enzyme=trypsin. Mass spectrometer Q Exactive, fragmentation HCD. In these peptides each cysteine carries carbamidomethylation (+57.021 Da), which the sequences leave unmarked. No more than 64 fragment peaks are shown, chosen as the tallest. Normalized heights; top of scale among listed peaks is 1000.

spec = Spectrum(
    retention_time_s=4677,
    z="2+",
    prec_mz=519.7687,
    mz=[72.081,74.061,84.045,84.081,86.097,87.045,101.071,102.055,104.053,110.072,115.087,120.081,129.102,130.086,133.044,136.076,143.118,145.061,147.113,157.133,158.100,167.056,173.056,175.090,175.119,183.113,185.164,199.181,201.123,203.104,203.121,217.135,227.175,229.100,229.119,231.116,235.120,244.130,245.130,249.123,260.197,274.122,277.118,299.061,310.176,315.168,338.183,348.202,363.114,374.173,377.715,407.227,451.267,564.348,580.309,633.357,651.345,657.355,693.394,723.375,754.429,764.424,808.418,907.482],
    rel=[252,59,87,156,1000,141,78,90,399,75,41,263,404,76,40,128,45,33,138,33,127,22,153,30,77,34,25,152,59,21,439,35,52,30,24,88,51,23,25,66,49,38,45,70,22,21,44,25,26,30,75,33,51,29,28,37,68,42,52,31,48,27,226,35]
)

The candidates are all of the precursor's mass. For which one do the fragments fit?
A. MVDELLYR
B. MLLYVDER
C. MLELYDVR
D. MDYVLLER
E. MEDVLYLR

The answer is A, MVDELLYR. Matched b and y ions per candidate: 8 for A, 3 for B, 4 for C, 2 for D and 4 for E.

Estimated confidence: firm, 99%
Assigned peaks: immonium V at 72.081, immonium E-H2O at 84.045, immonium L/I at 86.097, immonium E at 102.055, immonium M at 104.053, immonium Y at 136.076, y1+ at 175.119, LL-CO internal at 199.181, a2+ at 203.121, LL internal at 227.175, b2+ at 231.116, y2+ at 338.183, y3+ at 451.267, y4+ at 564.348, y5+ at 693.394, y6+ at 808.418, y7+ at 907.482